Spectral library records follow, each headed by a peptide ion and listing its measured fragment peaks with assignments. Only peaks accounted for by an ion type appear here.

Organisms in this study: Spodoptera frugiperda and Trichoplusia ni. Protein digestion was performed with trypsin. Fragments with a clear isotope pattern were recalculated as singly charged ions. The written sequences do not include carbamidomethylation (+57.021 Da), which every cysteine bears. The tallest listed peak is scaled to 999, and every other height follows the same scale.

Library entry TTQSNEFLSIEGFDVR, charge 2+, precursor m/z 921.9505
120.081 126 Imm-F
158.092 76 y1-NH3
175.120 503 y1
185.092 159 b2-H2O
274.188 999 y2
313.152 74 b3-H2O
389.213 67 y3
504.242 79 int NEFL
593.304 266 y5
722.344 166 y6
835.429 112 y7
1035.547 277 y9
1182.615 271 y10
1311.659 92 y11
1512.732 135 y13
Probability correct: 99%

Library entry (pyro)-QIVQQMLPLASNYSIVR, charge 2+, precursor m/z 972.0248
136.075 22 Imm-Y
173.129 38 int SI-CO
175.119 113 y1
183.149 52 int LP-CO
201.123 67 int SI
211.144 65 int LP
228.134 124 int VQ
257.124 163 int QQ
260.106 24 int QM
324.191 95 b3
341.220 24 int IVQ
356.193 92 int VQQ
373.192 17 int QML
388.164 20 int QQM
452.250 113 b4
469.275 50 int IVQQ
474.302 14 y4
563.281 14 b5-NH3
580.308 282 b5
711.348 174 b6
751.412 17 y6
838.442 53 y7
909.475 42 y8
1022.568 14 y9
1102.588 20 y10-NH3
1119.615 999 y10
1232.693 155 y11
1363.741 71 y12
Probability correct: 99%

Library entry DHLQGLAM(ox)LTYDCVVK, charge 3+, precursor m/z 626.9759
110.071 460 Imm-H
129.102 427 y1-H2O
130.086 310 y1-NH3
136.076 903 Imm-Y
147.113 449 y1
225.098 408 a2
235.081 128 b2-H2O
246.181 140 y2
253.093 755 b2
348.168 131 b3-H2O
366.177 546 b3
494.236 133 b4
505.281 133 y4
551.253 212 b5
620.305 112 y5
664.341 289 b6
735.383 999 b7
783.368 269 y6
882.413 140 b8
884.415 272 y7
Probability correct: 99%